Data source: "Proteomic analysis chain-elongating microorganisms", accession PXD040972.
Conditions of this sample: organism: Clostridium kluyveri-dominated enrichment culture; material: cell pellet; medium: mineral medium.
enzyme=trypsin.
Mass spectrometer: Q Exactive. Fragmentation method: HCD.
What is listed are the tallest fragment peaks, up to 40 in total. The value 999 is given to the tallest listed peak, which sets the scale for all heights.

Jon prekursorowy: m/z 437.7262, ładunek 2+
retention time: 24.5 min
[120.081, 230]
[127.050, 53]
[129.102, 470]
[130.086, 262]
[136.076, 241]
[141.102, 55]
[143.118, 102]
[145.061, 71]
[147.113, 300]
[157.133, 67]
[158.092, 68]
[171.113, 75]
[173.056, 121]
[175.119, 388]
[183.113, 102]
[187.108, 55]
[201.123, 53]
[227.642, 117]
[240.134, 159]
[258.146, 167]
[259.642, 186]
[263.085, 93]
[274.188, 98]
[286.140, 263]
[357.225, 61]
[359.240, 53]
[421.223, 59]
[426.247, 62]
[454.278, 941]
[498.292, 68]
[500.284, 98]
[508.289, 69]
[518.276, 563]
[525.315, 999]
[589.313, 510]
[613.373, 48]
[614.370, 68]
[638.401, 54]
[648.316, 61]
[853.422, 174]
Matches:
#1 N[+0.9840]GIAPM[+15.9949]VR, very strong
Mods: deamidation on N1 and oxidation on M6 | Chemical formula: C36H63N11O12S | Explained intensity: 61% | Cleavages seen: 6 of 7 | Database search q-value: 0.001 | Precursor neutral mass: 873.438 Da
Annotated peaks:
145.061	a2
158.092	y1-NH3
173.056	b2
175.119	y1
227.642	y4-CH4SO^2+
258.146	a3
259.642	y4^2+
274.188	y2
286.140	b3
357.225	y3-CH4SO
421.223	y3
454.278	y4-CH4SO
518.276	y4
525.315	y5-CH4SO
589.313	y5
638.401	y6-CH4SO